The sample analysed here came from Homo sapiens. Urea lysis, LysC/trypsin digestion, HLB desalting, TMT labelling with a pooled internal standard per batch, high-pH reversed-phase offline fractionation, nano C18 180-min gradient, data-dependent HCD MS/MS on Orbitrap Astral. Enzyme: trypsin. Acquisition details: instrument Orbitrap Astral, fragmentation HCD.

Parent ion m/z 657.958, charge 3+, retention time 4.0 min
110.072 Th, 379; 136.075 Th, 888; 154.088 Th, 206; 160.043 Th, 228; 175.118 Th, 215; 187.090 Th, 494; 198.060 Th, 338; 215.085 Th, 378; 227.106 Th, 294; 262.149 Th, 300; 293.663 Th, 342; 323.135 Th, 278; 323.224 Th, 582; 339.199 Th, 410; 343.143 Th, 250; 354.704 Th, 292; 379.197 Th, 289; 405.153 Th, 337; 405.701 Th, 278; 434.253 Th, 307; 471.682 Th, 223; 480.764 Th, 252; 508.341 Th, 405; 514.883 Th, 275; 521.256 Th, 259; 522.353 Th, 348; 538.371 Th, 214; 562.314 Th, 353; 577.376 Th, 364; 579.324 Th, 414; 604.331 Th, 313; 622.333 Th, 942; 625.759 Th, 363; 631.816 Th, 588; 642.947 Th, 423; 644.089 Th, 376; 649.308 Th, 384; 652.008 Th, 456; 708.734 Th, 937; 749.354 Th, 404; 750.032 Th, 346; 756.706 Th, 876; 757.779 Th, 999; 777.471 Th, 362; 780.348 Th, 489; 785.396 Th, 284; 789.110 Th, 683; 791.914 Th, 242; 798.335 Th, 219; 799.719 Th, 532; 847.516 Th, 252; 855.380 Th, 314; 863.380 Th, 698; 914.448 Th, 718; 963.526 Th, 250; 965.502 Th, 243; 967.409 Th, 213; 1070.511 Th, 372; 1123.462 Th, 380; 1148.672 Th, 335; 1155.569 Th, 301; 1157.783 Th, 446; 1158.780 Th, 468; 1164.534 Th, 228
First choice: [TMTpro]-ETSYEMM[Oxidation]MQC[Carbamidomethyl]VSR
Probability correct: 65%
Other candidates: [TMTpro]-ETSYEM[Oxidation]MMQC[Carbamidomethyl]VSR, probability 35%
The peaks do not settle the modification site.
From protein: Mitochondrial carrier homolog 1 (MTCH1, Q9NZJ7); Protein positions: 197-209; Taxon: Homo sapiens
Fragment assignments, taking the likeliest candidate:
mz,ion
175.12,y_1+
262.15,y_2+
521.26,y_4+
649.31,y_5+
780.35,y_6+
434.25,b_1+
622.33,b_3+
785.40,b_4+
914.45,b_5+
863.38,y_7-CH4SO+
1123.46,y_9-CH4SO+
604.33,b_3-H2O+
136.08,immonium Y